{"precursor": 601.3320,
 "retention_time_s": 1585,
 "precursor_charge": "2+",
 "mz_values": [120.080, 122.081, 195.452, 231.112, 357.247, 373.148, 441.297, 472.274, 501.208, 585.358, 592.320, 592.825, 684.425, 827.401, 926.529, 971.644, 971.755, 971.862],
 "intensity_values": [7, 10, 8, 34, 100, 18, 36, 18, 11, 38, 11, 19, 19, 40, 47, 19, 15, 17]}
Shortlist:
1) QFNQVLDPIK [0.99]
Chemical formula: C55H88N14O16
Theoretical neutral mass: 1200.6503 Da
Error: -0.7 ppm
Share of listed intensity explained: 66%
Bonds covered: 5 of 9
Protein match: Cation-transporting ATPase (SS50377_17669, V6LEI0)
Peak identities: 357.247 -> y3; 926.529 -> y8; 827.401 -> b7-H2O; 585.358 -> y5; 684.425 -> y6; 472.274 -> y4; 373.148 -> b3-NH3; 592.320 -> parent-H2O++; 501.208 -> b4-NH3; 120.080 -> Imm-F

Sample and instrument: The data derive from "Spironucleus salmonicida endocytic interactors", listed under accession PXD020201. Sample species: Spironucleus salmonicida. Conditions of this sample: extract: native anti-HA co-immunoprecipitation eluate. Proteins were cut into peptides with trypsin. Instrument = Orbitrap Fusion Lumos.